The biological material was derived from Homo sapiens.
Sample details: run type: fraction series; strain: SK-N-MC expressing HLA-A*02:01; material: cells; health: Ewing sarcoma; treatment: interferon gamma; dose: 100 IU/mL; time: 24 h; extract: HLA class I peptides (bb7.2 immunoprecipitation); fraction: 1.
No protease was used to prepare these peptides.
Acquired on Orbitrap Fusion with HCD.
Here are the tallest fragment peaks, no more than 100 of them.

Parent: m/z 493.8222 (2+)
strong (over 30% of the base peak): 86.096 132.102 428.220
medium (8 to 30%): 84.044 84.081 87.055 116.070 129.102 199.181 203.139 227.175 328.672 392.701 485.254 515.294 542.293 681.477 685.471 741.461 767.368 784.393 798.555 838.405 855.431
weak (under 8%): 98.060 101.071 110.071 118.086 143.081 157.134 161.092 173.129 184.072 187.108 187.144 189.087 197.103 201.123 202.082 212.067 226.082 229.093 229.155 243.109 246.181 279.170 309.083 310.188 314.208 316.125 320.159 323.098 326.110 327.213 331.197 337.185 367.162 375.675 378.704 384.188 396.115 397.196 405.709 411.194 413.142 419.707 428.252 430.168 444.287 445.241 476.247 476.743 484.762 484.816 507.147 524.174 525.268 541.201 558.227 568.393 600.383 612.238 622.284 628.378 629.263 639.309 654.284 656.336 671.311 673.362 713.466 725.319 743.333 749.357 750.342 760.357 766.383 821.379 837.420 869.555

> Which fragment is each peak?
118.086 (y1 +V); 246.181 (y2 +K); 685.471 (y6); 798.555 (y7 +L); 189.087 (b2 +ST); 515.294 (b5 +LGR); 628.378 (b6 +I); 741.461 (b7 +I); 869.555 (b8 +K); 229.155 (y2-NH3); 161.092 (a2); 600.383 (a6); 713.466 (a7); 484.816 (p-H2O(2+)); 327.213 (int(LGR)); 84.081 (imm. K-NH3); 86.096 (imm. L/I)

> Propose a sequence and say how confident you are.
STLGRIIKV (very high)

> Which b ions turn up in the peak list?
b2, b5, b6, b7 and b8.

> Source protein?
Terminal nucleotidyltransferase 4A (TENT4A, Q5XG87), residues 529 to 537.

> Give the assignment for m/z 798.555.
At m/z 798.555: y7, corresponding to the last 7 residues (LGRIIKV), charge 1+.

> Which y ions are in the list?
y1, y2, y6 and y7.